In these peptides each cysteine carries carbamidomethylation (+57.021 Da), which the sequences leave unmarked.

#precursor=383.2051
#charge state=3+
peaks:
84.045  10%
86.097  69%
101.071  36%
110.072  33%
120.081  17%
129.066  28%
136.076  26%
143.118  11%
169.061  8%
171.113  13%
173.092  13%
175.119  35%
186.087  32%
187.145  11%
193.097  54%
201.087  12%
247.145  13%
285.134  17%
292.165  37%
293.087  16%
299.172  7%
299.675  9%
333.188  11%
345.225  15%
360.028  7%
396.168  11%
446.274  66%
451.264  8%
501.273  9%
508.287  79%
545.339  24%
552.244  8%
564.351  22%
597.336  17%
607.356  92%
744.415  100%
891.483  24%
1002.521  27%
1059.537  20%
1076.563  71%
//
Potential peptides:
* AGQFHVYAVR | very high
Elemental formula: C53H78N16O13; Calculated mass: 1146.5934 Da; Mass error: +0.0 ppm; Share of listed intensity explained: 62%; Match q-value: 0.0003
Annotation: 744.415 (y6), 607.356 (y5), 508.287 (y4), 1076.563 (y9), 101.071 (a2), 175.119 (y1), 110.072 (imm. H), 186.087 (GQ internal), 129.066 (b2), 1002.521 (y8-NH3), 136.076 (imm. Y), 891.483 (y7), 1059.537 (y9-NH3), 285.134 (FH internal), 120.081 (imm. F), 345.225 (y3), 171.113 (AV internal), 143.118 (AV-CO internal), 84.045 (imm. Q-NH3)

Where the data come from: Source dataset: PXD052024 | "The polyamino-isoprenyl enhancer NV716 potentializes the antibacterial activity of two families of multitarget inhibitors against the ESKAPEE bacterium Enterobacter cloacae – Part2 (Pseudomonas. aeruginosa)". Sample: Pseudomonas aeruginosa BWHPSA046. Sample conditions: strain: PAO1; material: total cell lysate; extract: streptavidin enrichment of desthiobiotin-clicked proteins. The protein sample was treated with trypsin for digestion. Which instrument? Q Exactive Plus. Note that fragments of known charge are reported as if singly charged.